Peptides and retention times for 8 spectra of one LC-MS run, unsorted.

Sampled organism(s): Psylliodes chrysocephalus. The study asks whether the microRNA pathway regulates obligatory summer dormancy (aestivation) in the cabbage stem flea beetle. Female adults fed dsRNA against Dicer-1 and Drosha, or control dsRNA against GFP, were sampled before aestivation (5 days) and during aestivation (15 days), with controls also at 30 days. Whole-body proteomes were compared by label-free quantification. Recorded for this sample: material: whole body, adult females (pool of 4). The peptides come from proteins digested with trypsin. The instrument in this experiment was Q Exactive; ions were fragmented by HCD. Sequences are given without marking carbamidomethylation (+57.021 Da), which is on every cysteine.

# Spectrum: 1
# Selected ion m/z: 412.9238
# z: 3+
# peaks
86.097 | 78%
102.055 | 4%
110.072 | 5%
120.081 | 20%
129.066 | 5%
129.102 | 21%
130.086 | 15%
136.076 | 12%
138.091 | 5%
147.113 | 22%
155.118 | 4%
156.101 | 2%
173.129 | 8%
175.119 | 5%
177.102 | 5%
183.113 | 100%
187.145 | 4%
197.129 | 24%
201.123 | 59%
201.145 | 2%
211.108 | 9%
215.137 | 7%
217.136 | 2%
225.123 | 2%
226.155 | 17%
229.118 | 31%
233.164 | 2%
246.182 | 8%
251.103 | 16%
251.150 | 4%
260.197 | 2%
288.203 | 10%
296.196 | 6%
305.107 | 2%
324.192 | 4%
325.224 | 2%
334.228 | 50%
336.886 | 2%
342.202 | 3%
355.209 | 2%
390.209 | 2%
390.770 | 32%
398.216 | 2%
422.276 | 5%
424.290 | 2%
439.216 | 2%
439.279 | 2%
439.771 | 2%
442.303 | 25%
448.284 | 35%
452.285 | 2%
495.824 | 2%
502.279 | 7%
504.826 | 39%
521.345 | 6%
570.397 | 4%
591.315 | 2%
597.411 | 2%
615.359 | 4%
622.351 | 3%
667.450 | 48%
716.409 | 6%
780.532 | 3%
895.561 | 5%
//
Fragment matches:
147.113  y1 +K
246.182  y2 +V
173.129  y3++ +V
442.303  y4 +P
570.397  y5 +K
667.450  y6 +P
334.228  y6++
780.532  y7 +L
390.770  y7++
895.561  y8 +D
448.284  y8++
504.826  y9++ +L
336.886  y9+++
229.118  b2 +EV
342.202  b3 +L
129.102  y1-H2O
130.086  y1-NH3
424.290  y4-H2O
439.279  y8-H2O++
439.771  y8-NH3++
495.824  y9-H2O++
211.108  b2-H2O
324.192  b3-H2O
439.216  b4-H2O
102.055  a1
201.123  a2
197.129  internal-PV
226.155  internal-PK
296.196  internal-PVV
325.224  internal-KPV
422.276  internal-PKPV
521.345  internal-PKPVV
86.097  immonium L/I
Peptide: EVLDLPKPVVK (firm, 99%)
Recorded at 35.3 min

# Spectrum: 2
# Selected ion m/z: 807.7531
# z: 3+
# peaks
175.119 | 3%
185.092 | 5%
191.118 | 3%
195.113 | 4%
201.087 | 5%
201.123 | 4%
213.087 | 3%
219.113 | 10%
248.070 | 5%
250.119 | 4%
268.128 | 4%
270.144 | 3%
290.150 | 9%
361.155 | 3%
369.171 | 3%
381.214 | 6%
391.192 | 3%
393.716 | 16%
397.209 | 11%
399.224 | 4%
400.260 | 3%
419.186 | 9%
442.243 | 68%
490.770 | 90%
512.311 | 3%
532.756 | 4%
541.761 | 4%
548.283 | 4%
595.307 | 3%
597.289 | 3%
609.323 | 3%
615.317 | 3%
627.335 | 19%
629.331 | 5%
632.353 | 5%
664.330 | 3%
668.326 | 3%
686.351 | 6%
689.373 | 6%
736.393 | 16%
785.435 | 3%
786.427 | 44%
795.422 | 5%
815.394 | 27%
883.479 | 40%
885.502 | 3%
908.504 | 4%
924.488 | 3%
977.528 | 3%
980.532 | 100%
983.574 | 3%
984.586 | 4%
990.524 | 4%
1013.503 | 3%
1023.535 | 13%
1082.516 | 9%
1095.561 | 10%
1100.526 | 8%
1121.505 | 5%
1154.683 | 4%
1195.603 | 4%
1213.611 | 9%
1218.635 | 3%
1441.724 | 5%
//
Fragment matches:
175.119  y1 +R
632.353  y6
689.373  y7 +G
786.427  y8 +P
393.716  y8++
883.479  y9 +P
442.243  y9++
980.532  y10 +P
490.770  y10++
1095.561  y11 +D
548.283  y11++
219.113  b2 +FA
290.150  b3 +A
629.331  b6 +EPL
686.351  b7 +G
815.394  b8 +E
1013.503  b10 +PT
1100.526  b11 +S
1213.611  b12 +L
1441.724  b14 +ID
795.422  y16-NH3++
1082.516  b11-H2O
1195.603  b12-H2O
191.118  a2
185.092  internal-DP-CO
195.113  internal-PP
201.087  internal-AE
201.123  internal-SL
213.087  internal-DP
397.209  internal-EPLG
399.224  internal-PTSL
512.311  internal-PTSLI
595.307  internal-PLGEPT
627.335  internal-PTSLID
Peptide: FAAEPLGEPTSLIDPPPGPGFGVR (firm, 99%)
Recorded at 74.5 min

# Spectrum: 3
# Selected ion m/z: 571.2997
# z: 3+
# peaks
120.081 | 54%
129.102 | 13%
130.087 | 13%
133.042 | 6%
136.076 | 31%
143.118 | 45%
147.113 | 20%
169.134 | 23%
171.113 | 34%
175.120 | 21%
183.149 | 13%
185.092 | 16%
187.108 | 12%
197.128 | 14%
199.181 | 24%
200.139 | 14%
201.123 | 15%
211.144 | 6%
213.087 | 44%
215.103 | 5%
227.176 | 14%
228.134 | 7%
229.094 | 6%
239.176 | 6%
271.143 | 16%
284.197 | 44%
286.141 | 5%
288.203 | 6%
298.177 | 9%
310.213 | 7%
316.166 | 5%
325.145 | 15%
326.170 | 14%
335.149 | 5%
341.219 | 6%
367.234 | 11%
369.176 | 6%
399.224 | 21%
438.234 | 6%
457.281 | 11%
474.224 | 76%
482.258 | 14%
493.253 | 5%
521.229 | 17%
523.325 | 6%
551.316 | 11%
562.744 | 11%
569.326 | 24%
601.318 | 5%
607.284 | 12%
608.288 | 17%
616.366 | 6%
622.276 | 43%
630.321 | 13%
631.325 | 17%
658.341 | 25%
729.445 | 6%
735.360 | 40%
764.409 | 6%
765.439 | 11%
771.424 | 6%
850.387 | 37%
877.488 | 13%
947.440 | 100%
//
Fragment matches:
175.120  y1 +R
335.149  y2 +C
521.229  y3 +W
622.276  y4 +T
735.360  y5 +I
850.387  y6 +D
947.440  y7 +P
474.224  y7++
171.113  b2 +AV
284.197  b3 +I
569.326  b6 +IGD
551.316  b6-H2O
143.118  a2
169.134  internal-PV-CO
185.092  internal-DP-CO
197.128  internal-PV
199.181  internal-II-CO
213.087  internal-DP
227.176  internal-II
286.141  internal-IGD
326.170  internal-PDI
369.176  internal-GDPV
399.224  internal-IIGD
133.042  immonium C(cam)
Peptide: AVIIGDPVPDITWCR (firm, 99%)
Recorded at 69.7 min

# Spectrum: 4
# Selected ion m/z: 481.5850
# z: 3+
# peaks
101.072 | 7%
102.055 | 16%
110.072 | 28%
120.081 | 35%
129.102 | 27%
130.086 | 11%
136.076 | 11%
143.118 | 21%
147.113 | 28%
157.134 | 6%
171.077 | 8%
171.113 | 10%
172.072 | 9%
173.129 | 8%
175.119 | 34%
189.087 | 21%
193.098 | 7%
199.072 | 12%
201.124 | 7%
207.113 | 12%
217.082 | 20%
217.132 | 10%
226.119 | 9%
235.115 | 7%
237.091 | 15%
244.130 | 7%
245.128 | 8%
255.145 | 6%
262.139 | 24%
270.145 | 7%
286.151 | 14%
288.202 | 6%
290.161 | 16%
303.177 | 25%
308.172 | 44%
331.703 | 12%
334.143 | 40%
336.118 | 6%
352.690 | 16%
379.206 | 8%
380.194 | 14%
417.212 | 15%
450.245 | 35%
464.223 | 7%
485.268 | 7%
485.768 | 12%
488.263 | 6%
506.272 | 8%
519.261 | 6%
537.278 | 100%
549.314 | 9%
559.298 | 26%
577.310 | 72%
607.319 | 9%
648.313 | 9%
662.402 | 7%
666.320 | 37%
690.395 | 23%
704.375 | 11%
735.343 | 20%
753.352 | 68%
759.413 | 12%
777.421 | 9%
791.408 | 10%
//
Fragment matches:
175.119  y1 +R
303.177  y2 +Q
450.245  y3 +F
537.278  y4 +S
666.320  y5 +E
753.352  y6 +S
171.113  b2 +GI
308.172  b3 +H
506.272  b5 +PT
577.310  b6 +A
690.395  b7 +I
777.421  b8 +S
286.151  y2-NH3
648.313  y5-H2O
735.343  y6-H2O
290.161  b3-H2O
488.263  b5-H2O
559.298  b6-H2O
759.413  b8-H2O
143.118  a2
549.314  a6
662.402  a7
173.129  internal-IS-CO
189.087  internal-SE-CO
199.072  internal-SE-H2O
201.124  internal-IS
217.082  internal-SE
270.145  internal-PTA
101.072  immonium Q
102.055  immonium E
110.072  immonium H
120.081  immonium F
Peptide: GIHPTAISESFQR (firm, 99%)
Recorded at 26.4 min

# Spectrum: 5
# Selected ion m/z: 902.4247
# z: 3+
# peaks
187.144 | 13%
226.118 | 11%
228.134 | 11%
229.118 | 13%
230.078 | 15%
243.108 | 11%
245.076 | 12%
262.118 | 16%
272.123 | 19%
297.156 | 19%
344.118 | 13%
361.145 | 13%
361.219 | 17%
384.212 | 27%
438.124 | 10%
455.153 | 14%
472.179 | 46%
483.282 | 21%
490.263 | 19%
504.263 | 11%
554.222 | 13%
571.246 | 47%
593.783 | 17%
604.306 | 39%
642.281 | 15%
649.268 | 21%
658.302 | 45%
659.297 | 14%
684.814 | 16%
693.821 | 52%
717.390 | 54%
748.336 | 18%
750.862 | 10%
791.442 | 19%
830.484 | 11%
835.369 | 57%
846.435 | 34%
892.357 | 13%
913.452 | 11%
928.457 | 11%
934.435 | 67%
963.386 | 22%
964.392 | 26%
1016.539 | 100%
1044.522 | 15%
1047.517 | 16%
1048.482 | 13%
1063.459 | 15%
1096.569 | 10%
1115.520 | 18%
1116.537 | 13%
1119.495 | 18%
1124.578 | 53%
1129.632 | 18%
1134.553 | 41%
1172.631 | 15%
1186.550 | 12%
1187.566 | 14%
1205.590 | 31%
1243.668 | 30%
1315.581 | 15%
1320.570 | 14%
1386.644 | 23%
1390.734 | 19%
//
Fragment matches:
361.219  y3 +SVR
490.263  y4 +E
604.306  y5 +N
717.390  y6 +I
846.435  y7 +E
1016.539  y9 +LG
1129.632  y10 +L
1243.668  y11 +N
1390.734  y12 +F
230.078  b2 +DN
344.118  b3 +N
472.179  b4 +Q
571.246  b5 +V
642.281  b6 +A
455.153  b4-NH3
554.222  b5-NH3
272.123  internal-DGV
Peptide: DNNQVADDGVESAFNLLGEINESVR (firm, 99%)
Recorded at 87.1 min

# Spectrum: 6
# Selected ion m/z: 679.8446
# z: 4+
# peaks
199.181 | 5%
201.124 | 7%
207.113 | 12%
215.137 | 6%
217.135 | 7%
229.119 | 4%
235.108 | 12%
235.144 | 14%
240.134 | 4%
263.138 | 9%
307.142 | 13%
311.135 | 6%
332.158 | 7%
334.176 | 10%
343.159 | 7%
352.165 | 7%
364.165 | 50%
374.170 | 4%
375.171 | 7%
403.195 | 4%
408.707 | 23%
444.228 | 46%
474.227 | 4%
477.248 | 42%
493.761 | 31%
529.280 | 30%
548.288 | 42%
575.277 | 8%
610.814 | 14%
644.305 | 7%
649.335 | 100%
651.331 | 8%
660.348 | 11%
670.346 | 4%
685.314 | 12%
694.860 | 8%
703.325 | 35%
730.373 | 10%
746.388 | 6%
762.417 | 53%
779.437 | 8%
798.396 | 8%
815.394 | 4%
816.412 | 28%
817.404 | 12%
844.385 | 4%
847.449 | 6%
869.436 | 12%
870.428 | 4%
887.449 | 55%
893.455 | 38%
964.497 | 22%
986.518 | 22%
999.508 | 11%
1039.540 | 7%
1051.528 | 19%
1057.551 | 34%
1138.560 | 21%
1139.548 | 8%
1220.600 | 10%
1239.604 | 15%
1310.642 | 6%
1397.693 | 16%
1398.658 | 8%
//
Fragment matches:
307.142  y2 +CK
364.165  y3 +G
477.248  y4 +L
548.288  y5 +A
649.335  y6 +T
762.417  y7 +I
893.455  y8 +M
964.497  y9 +A
1051.528  y10 +S
1138.560  y11 +S
1239.604  y12 +T
1310.642  y13 +A
1397.693  y14 +S
474.227  b5
703.325  b7 +TQ
816.412  b8 +L
887.449  b9 +A
986.518  b10 +V
1057.551  b11 +A
685.314  b7-H2O
798.396  b8-H2O
869.436  b9-H2O
870.428  b9-NH3
1039.540  b11-H2O
207.113  internal-AY-CO
215.137  internal-IT
235.108  internal-AY
235.144  internal-YV-CO
263.138  internal-YV
334.176  internal-VAY
Peptide: SPTSTTQLAVAYVSATSSAMITALGCK (firm, 99%)
Recorded at 82.8 min

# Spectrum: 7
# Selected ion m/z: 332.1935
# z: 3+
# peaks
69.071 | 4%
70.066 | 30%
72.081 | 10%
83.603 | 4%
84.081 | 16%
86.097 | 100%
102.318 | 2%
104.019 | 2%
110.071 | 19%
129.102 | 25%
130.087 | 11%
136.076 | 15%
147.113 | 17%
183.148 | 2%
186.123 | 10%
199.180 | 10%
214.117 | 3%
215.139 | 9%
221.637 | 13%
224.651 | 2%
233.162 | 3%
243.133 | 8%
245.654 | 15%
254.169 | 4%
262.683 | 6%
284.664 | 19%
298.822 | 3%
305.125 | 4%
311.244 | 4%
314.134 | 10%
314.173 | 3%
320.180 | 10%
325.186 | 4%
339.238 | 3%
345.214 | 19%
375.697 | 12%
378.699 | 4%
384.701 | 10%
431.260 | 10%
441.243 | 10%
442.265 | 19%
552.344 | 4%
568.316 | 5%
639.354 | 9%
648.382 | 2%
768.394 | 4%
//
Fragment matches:
147.113  y1 +K
431.260  y4 +ANV
568.316  y5 +H
284.664  y5++
639.354  y6 +A
320.180  y6++
768.394  y7 +E
384.701  y7++
441.243  y8++ +I
129.102  y1-H2O
130.087  y1-NH3
375.697  y7-H2O++
199.180  a2
186.123  internal-NV-CO
214.117  internal-NV
215.139  internal-IE-CO
243.133  internal-IE
72.081  immonium V
84.081  immonium K-NH3
86.097  immonium L/I
110.071  immonium H
Peptide: IIEAHANVK (firm, 99%)
Recorded at 14.9 min

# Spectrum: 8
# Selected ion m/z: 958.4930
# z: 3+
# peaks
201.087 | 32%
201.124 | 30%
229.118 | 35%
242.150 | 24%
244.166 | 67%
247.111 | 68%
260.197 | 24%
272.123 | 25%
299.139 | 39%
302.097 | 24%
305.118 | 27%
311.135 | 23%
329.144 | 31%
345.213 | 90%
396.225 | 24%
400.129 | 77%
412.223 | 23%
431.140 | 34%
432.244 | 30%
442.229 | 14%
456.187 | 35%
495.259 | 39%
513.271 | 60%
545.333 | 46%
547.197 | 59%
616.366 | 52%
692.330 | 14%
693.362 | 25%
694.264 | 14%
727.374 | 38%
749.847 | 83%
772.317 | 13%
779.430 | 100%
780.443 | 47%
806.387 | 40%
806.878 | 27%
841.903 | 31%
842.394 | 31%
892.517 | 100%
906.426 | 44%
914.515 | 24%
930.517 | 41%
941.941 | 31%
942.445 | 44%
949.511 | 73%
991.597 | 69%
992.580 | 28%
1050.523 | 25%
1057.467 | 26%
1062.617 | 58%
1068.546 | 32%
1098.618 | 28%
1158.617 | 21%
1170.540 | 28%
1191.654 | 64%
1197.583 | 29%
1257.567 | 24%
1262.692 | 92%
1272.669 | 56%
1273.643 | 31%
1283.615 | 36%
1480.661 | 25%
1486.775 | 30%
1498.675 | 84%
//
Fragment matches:
244.166  y2 +PK
345.213  y3 +T
432.244  y4 +S
545.333  y5 +L
616.366  y6 +A
779.430  y7 +Y
892.517  y8 +L
1062.617  y10 +AV
1191.654  y11 +E
1262.692  y12 +A
201.087  b2 +EA
329.144  b3 +Q
442.229  b4 +I
727.374  b6 +ER
1068.546  b9 +PML
1197.583  b10 +E
692.330  b12++ +AD
1498.675  b13 +D
749.847  b13++
806.387  b14++ +I
841.903  b15++ +A
906.426  b16++ +E
941.941  b17++ +A
311.135  b3-H2O
1050.523  b9-H2O
1480.661  b13-H2O
201.124  internal-LS
229.118  internal-DI
242.150  internal-QI
272.123  internal-AEA
302.097  internal-ADD
431.140  internal-EADD
942.445  b17++ iso1
Peptide: EAQIERPMLEADDIAEAVLYALSTPK (firm, 99%)
Recorded at 88.5 min